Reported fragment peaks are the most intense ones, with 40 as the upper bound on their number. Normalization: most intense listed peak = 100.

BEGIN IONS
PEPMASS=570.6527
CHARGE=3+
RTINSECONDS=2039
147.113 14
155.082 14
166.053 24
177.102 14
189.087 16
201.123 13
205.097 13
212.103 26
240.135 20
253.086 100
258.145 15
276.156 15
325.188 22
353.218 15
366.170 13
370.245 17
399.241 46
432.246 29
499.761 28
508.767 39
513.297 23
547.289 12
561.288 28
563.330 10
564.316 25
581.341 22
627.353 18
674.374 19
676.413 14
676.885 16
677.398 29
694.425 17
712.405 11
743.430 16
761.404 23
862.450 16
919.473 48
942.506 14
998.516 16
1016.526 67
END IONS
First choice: QKLPNLPGTSIEGVEK
Match probability: 99%
Molecular formula: C75H128N20O25 | Matched intensity: 66% | Backbone bonds with an ion: 11 of 15 | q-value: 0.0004 | Protein's organism: Beta vulgaris | Order not fixed by the main ion series: Q1-L3, P4-N5, G13-V14
Annotation:
  147.113 y1
  155.082 int. PG
  189.087 int. TS
  201.123 int. SI
  212.103 int. PN
  240.135 b2-NH3
  258.145 y2-H2O
  276.156 y2
  325.188 int. LPN
  353.218 b3-NH3
  370.245 b3
  432.246 y4
  499.761 y10-H2O^2
  508.767 y10^2
  561.288 y5
  563.330 b5-H2O
  564.316 b5-NH3
  581.341 b5
  674.374 y6
  676.413 b6-H2O
  677.398 b6-NH3
  694.425 b6
  761.404 y7
  862.450 y8
  919.473 y9
  998.516 y10-H2O
  1016.526 y10

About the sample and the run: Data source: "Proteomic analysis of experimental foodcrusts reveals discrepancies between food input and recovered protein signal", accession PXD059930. The digestion used trypsin. Acquisition: HCD on Orbitrap Fusion.